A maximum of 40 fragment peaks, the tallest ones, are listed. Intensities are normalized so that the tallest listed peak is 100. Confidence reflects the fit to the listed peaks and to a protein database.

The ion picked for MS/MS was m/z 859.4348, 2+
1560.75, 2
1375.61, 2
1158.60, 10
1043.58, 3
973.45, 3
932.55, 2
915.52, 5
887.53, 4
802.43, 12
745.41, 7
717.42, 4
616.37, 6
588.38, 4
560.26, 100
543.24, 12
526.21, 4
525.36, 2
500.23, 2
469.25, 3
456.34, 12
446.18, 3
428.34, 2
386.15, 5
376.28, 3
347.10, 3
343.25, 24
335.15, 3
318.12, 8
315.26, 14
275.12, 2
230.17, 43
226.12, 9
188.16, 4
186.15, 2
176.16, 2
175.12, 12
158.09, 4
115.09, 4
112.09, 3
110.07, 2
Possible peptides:
1. [+229.1629]-LLC[+57.0215]EGLQDPQC[+57.0215]R	99%
Modifications: a TMT 6/10/11-plex tag on the N-terminus, carbamidomethylation on C3 and carbamidomethylation on C11 | Chemical formula: C68[13C]4H121N20[15N]O23S2 | Monoisotopic mass: 1716.8490 Da | Intensity explained: 90% | Bonds covered: 10 of 11 | Protein's organism: Mus musculus | Neutral mass: 1716.855 Da
Ions assigned:
1560.75, 2 unknown
1375.61, 2 y11
1158.60, 10 b8
1043.58, 3 b7
973.45, 3 y8
932.55, 2 unknown
915.52, 5 b6
887.53, 4 a6
802.43, 12 b5
745.41, 7 b4
717.42, 4 a4
616.37, 6 b3
588.38, 4 a3
560.26, 100 y4
543.24, 12 y4-NH3
526.21, 4 unknown
525.36, 2 unknown
500.23, 2 unknown
469.25, 3 unknown
456.34, 12 b2
446.18, 3 y3-NH3
428.34, 2 a2
386.15, 5 internal-PQC[+57.0215]
376.28, 3 unknown
347.10, 3 internal-C[+57.0215]EG
343.25, 24 b1
335.15, 3 y2
318.12, 8 y2-NH3
315.26, 14 a1
275.12, 2 unknown
230.17, 43 intact tag
226.12, 9 internal-PQ
188.16, 4 unknown
186.15, 2 unknown
176.16, 2 unknown
175.12, 12 y1
158.09, 4 y1-NH3
115.09, 4 unknown
112.09, 3 imm. R-NH3
110.07, 2 unknown

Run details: Organism(s): Mus musculus. Sample details: material: skeletal muscle. Protein cleavage by trypsin. Instrument = Q Exactive HF.